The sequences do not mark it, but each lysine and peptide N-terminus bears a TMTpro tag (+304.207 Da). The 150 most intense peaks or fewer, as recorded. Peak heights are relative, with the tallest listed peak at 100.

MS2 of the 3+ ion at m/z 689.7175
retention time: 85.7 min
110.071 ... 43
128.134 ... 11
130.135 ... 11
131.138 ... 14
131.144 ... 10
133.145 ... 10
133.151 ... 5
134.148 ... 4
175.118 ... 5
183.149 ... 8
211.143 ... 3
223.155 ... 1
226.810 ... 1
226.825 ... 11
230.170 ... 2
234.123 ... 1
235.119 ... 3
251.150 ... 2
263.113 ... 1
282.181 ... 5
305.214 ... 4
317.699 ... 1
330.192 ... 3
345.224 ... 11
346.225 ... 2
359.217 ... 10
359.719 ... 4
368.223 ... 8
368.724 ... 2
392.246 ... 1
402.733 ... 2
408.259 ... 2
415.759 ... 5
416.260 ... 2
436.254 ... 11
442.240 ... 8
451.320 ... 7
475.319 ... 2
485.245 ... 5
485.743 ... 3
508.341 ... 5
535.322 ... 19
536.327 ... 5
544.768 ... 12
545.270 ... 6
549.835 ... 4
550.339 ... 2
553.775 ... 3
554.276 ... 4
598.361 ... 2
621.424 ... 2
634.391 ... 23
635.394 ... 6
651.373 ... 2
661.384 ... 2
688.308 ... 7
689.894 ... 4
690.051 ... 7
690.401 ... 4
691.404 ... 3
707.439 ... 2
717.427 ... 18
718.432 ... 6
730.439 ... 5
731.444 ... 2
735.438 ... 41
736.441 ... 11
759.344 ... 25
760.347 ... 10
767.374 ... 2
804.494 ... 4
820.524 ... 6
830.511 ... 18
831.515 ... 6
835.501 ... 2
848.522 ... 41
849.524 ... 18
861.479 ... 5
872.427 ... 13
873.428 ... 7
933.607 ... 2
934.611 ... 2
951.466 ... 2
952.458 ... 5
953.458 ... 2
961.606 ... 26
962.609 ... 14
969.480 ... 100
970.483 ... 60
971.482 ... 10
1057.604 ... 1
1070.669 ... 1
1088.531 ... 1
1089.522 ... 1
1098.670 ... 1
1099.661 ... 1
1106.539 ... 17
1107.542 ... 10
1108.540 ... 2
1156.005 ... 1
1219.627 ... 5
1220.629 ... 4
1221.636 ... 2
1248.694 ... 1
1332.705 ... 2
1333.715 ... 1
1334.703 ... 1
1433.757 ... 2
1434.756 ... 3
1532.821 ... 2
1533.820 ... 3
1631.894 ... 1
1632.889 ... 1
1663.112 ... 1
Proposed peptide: MVVTLIHPIAMDD[-18.0106]GLR
Certainty: more likely than not
Lower-ranked matches: MVVTLIHPIAMD[-18.0106]DGLR [less likely]
Neutral mass: 2066.131 Da
Fragment matches for the first candidate: 969.480 [y9]; 970.483 [y9 M+1]; 110.071 [Imm-H]; 735.438 [b4]; 848.522 [b5]; 961.606 [b6]; 759.344 [y7]; 634.391 [b3]; 535.322 [b2]; 717.427 [b4-H2O]; 849.524 [b5 M+1]; 830.511 [b5-H2O]; 1106.539 [y10]; 131.138 [reporter]; 962.609 [b6 M+1]; 872.427 [y8]; 544.768 [y10-H2O^2]; 345.224 [y3]; 436.254 [b1]; 128.134 [reporter]; 736.441 [b4 M+1]; 130.135 [reporter]; 760.347 [y7 M+1]; 1107.542 [y10 M+1]; 971.482 [y9 M+2]; 131.144 [reporter]; 133.145 [reporter]; 183.149 [internal-PI-CO]; 442.240 [y4]; 873.428 [y8 M+1]; 718.432 [b4-H2O M+1]; 545.270 [y10-H2O^2 M+1]; 635.394 [b3 M+1]; 831.515 [b5-H2O M+1]; 820.524 [a5]; 952.458 [y9-NH3]; 485.245 [y9^2]; 175.118 [y1]; 536.327 [b2 M+1]; 133.151 [reporter]; 1219.627 [y11]; 282.181 [internal-PIA]; 549.835 [b7^2]; 1220.629 [y11 M+1]; 134.148 [reporter]; 554.276 [y10^2 M+1]; 305.214 [intact tag]; 553.775 [y10^2]; 1434.756 [y13 M+1]; 485.743 [y9^2 M+1]; 235.119 [internal-HP]; 211.143 [internal-PI]; 1533.820 [y14 M+1]; 1433.757 [y13]; 550.339 [b7^2 M+1]; 933.607 [a6]; 953.458 [y9-NH3 M+1]; 598.361 [b8^2]; 1332.705 [y12]; 1221.636 [y11 M+2]; 934.611 [a6 M+1]; 1108.540 [y10 M+2]; 951.466 [y9-H2O]; 707.439 [a4]; 251.150 [internal-IH]; 408.259 [a1]; 346.225 [y3 M+1]; 1532.821 [y14]; 1089.522 [y10-NH3]; 1333.715 [y12 M+1]; 223.155 [internal-IH-CO]; 1088.531 [y10-H2O]; 1070.669 [a7]; 1631.894 [y15]; 1098.670 [b7]; 1632.889 [y15 M+1]

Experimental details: Protease used: trypsin. The measurements were made on Orbitrap Fusion Lumos.